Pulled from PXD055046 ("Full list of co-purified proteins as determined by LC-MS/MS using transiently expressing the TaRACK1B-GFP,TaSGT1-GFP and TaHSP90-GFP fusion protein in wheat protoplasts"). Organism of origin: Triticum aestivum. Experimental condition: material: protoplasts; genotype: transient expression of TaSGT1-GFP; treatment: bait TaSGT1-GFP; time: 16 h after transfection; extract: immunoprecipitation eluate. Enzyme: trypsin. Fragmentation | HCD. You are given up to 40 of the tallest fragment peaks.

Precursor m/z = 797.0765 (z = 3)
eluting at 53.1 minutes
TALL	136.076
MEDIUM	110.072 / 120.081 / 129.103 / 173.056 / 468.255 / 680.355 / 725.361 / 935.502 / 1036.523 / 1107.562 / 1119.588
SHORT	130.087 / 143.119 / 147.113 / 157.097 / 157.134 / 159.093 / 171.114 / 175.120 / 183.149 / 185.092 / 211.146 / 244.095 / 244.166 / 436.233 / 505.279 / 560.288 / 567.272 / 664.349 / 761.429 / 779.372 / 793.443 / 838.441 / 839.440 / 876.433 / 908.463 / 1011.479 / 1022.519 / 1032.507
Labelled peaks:
147.113 y1 +K
244.166 y2 +P
505.279 y5 +GGF
725.361 y7 +GY
838.441 y8 +L
935.502 y9 +P
468.255 y9²⁺
1022.519 y10 +S
1119.588 y11 +P
560.288 y11²⁺
171.114 b2 +AV
436.233 b4 +HQ
567.272 b5 +M
680.355 b6 +I
793.443 b7 +I
908.463 b8 +D
1036.523 b10 +AG
1107.562 b11 +A
129.103 y1-H2O
130.087 y1-NH3
1032.507 y20-H2O²⁺
143.119 a2
157.097 internal PS-CO
183.149 internal PL-CO
185.092 internal PS
211.146 internal PL
244.095 internal DAG
110.072 imm(H)
120.081 imm(F)
136.076 imm(Y)
839.440 y8 M+1
Sequence: AVHQMIIDAGAYPSPLGYGGFPK (confidence 90%)
Elemental formula: C111H165N27O30S
Monoisotopic mass: 2388.1936 Da
Intensity explained: 87%
Bonds covered: 16 of 22
Observed mass: 2388.208 Da